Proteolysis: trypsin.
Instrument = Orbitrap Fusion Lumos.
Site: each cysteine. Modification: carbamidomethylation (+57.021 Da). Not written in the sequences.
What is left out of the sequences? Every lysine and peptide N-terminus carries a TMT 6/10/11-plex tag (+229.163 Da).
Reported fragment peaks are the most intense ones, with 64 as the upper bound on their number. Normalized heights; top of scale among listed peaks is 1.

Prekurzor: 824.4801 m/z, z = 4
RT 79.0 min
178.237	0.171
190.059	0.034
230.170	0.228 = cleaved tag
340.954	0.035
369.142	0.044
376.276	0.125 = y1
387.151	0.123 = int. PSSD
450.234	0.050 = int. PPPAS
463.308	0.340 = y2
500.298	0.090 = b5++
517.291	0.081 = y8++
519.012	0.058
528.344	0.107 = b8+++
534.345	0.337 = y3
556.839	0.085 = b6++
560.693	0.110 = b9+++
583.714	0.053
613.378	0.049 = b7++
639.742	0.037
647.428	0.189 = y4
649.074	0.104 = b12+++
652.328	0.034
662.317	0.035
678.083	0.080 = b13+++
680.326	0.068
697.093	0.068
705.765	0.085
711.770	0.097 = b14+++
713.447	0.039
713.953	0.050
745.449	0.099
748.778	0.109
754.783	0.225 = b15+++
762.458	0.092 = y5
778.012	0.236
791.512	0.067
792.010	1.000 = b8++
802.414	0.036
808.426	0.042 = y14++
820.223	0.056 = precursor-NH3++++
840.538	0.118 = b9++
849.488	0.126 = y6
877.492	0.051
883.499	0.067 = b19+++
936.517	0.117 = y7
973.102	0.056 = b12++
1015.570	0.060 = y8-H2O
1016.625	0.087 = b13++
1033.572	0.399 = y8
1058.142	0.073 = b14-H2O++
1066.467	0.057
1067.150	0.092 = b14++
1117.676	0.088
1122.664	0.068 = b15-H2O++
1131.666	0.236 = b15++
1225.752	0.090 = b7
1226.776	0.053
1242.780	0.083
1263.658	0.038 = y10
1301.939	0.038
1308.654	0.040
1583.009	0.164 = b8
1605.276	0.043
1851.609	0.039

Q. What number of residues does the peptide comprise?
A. It contains 23 residues.

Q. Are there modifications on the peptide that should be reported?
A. No, none.

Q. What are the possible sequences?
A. EKGPELLKPPPASTEPSSDLASK
Reliability: 98%
Close rivals: -

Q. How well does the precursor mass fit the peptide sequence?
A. theoretical_mz=824.4796; error=+0.6 ppm.